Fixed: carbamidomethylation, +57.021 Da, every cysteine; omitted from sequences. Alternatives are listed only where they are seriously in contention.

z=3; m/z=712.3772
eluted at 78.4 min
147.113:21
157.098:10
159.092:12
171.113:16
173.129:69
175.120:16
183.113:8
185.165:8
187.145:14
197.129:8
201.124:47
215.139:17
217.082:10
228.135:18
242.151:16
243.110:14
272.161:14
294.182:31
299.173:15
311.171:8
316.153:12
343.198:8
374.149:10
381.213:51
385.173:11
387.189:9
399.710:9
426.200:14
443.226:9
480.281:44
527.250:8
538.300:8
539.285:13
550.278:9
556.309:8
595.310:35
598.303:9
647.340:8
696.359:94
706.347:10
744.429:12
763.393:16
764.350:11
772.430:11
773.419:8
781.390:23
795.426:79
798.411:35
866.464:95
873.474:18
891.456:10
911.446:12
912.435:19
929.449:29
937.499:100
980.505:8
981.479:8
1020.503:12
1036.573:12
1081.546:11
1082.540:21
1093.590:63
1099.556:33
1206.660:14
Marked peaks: 147.113 (y1), 294.182 (y2), 381.213 (y3), 480.281 (y4), 595.310 (y5), 696.359 (y6), 795.426 (y7), 866.464 (y8), 937.499 (y9), 1036.573 (y10), 1093.590 (y11), 201.124 (b2), 272.161 (b3), 443.226 (b5), 556.309 (b6), 798.411 (b8), 929.449 (b9), 1099.556 (b11), 183.113 (b2-H2O), 426.200 (b5-NH3), 538.300 (b6-H2O), 539.285 (b6-NH3), 781.390 (b8-NH3), 911.446 (b9-H2O), 1081.546 (b11-H2O), 1082.540 (b11-NH3), 173.129 (a2), 157.098 (int GV), 171.113 (int GL), 217.082 (int TD), 228.135 (int GVA), 242.151 (int LQ), 243.110 (int QN), 299.173 (int LAN), 316.153 (int VTD), 343.198 (int AAVT), 374.149 (int QNM), 387.189 (int AVTD)
Proposed peptide: SLANGLQNMLGVAAVTDVSFK
Match confidence: 99%
Competing matches: none
Molecular formula: C93H155N25O30S
Error: +0.2 ppm
Explained intensity: 79%
Backbone bonds with an ion: 17 of 20
Neutral mass: 2134.110 Da

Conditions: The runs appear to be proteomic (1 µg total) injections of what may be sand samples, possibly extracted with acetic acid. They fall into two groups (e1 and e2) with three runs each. Digest: trypsin. Precursors were fragmented using HCD.